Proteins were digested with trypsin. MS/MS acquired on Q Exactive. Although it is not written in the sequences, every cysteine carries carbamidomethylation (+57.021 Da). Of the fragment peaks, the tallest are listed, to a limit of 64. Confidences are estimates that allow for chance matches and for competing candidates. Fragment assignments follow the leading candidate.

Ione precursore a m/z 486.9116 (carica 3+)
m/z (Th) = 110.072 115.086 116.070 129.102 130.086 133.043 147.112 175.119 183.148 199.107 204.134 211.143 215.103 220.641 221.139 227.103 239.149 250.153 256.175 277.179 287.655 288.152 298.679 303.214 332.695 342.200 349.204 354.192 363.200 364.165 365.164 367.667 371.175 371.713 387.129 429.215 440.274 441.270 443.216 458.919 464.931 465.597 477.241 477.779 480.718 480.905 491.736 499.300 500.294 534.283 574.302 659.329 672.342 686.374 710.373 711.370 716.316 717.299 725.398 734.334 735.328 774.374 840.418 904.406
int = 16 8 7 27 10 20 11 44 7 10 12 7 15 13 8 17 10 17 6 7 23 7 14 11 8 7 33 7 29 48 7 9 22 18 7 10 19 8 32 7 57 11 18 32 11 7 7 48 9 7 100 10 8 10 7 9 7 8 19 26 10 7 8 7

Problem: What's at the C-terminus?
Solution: K, lysine.

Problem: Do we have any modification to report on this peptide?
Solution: Nope.

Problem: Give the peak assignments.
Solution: y1 = 147.112 | y2 = 204.134 | y3 = 364.165 | y5 = 574.302 | y5++ = 287.655 | y6 = 734.334 | y6++ = 367.667 | y8++ = 480.718 | b2 = 256.175 | b4 = 499.300 | b4++ = 250.153 | b5++ = 298.679 | b6 = 725.398 | b6++ = 363.200 | b7++ = 443.216 | b8++ = 491.736 | y1-H2O = 129.102 | y1-NH3 = 130.086 | y6-NH3 = 717.299 | b2-NH3 = 239.149 | b6-H2O++ = 354.192 | parent-H2O+++ = 480.905 | internal PL-CO = 183.148 | internal PE-CO = 199.107 | internal PL = 211.143 | internal PE = 227.103 | internal CPL = 371.175 | imm. C(cam) = 133.043

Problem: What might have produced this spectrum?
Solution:
- VRKDPECPLCGK	near certain

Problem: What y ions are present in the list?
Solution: y1, y2, y3, y5, y6 and y8.

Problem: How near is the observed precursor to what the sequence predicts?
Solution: The m/z should be 486.9112 in theory, so the error is +0.7 ppm.